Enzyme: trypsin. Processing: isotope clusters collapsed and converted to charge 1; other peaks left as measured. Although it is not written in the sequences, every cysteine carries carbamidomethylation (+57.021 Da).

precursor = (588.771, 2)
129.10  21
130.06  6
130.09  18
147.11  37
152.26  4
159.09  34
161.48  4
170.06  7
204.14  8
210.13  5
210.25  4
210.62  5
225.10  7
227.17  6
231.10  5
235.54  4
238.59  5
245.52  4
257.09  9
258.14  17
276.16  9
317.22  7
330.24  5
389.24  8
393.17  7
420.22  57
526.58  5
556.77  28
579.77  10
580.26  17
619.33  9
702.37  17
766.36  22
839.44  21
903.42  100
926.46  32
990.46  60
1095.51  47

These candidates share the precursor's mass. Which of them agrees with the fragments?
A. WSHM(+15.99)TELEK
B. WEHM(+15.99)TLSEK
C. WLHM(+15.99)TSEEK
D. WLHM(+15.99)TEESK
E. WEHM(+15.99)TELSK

WSHM(+15.99)TELEK, labeled A.

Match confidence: 0.99
What each peak is: 129.10 y1-18 | 130.09 y1-17 | 147.11 y1 | 159.09 W immonium | 225.10 int. SH | 231.10 int. TE | 258.14 y2-18 | 276.16 y2 | 389.24 y3 | 393.17 b3-18 | 556.77 parent-64^2+ | 579.77 parent-18^2+ | 580.26 parent-17^2+ | 619.33 y5 | 702.37 y6-64 | 766.36 y6 | 903.42 y7 | 926.46 y8-64 | 990.46 y8